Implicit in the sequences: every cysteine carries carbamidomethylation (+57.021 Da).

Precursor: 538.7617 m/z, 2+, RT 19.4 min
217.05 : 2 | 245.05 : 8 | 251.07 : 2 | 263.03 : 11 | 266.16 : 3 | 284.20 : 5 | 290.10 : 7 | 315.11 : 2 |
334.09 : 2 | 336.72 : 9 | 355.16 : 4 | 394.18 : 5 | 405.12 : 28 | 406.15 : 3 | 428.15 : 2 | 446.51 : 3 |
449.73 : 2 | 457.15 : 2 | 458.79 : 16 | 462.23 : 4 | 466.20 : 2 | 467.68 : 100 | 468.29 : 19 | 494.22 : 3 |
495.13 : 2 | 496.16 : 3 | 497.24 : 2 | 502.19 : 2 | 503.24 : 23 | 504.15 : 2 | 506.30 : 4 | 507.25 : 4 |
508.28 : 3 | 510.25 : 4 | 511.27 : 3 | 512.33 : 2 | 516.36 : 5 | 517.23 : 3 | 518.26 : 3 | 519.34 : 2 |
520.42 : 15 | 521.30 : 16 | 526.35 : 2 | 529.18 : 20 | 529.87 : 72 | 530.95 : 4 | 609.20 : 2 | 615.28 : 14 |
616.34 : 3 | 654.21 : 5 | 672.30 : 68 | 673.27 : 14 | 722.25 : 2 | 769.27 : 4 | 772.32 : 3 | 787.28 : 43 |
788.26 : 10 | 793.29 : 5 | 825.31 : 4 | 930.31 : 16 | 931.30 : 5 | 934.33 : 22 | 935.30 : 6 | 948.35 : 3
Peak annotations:
- y2, 284.20
- y3, 355.16
- y4, 518.26
- y5, 615.28
- y6, 672.30
- y6++, 336.72
- y7, 787.28
- y7++, 394.18
- y8, 934.33
- y8++, 467.68
- y9++, 503.24
- b3, 290.10
- b4, 405.12
- b5, 462.23
- b7, 722.25
- b8, 793.29
- b9, 930.31
- y2-H2O, 266.16
- y7-H2O, 769.27
- prec-H2O++, 529.87
- b4 M+1, 406.15
- y5 M+1, 616.34
- y6 M+1, 673.27
- y7 M+1, 788.26
- b9 M+1, 931.30
- y8 M+1, 935.30
Candidates: {"AAFN[Deamidated]GPYAHK": "99%"}
PTMs: deamidation on N4
Precursor mass error: +0.1 ppm
Backbone bonds with an ion: 9 of 9
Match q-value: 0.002
Observed mass: 1075.509 Da

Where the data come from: Conditions of this sample: run type: standard; material: synthetic tryptic peptide pool. Fragmentation was carried out by CID, with Orbitrap Fusion ETD as the instrument. Fragment masses are of low resolution, good to about 0.5 m/z. These are synthetic peptides, not a digest.